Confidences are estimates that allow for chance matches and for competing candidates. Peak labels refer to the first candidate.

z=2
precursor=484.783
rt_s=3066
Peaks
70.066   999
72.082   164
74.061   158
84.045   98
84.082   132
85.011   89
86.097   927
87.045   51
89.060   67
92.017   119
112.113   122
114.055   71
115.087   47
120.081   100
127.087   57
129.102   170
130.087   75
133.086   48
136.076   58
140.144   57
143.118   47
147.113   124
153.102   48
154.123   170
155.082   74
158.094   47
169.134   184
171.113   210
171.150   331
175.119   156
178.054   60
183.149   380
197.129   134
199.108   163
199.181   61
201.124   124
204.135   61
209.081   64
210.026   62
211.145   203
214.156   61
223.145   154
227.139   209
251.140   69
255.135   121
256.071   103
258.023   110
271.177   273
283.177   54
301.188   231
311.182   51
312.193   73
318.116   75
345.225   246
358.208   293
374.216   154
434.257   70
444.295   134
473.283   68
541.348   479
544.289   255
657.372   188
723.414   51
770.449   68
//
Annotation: imm(P) = 70.066 | a1+ = 74.061 | imm(K-NH3) = 84.082 | imm(L/I) = 86.097 | y1-H2O+ = 129.102 | y1-NH3+ = 130.087 | y1+ = 147.113 | a2+ = 171.113 | b2+ = 199.108 | y2+ = 204.135 | y3-H2O+ = 283.177 | y3+ = 301.188 | b3+ = 312.193 | y4+ = 358.208 | y8++ = 434.257 | y5+ = 544.289 | y6+ = 657.372 | y7+ = 770.449
Call: TPIIWGPGK
Posterior probability: 0.99
Also possible: none
Mods: none | Chemical formula: C47H73N11O11 | Theoretical neutral mass: 967.5491 Da | Matched intensity: 43% | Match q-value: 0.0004 | Observed mass: 967.551 Da

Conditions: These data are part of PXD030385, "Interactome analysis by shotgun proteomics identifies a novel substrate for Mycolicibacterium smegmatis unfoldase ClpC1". The biological material was derived from Mycolicibacterium smegmatis MC2 155. Sample details: strain: MC2155; treatment: anti-FLAG co-immunoprecipitation. The digest was prepared with trypsin. The instrument was Q Exactive.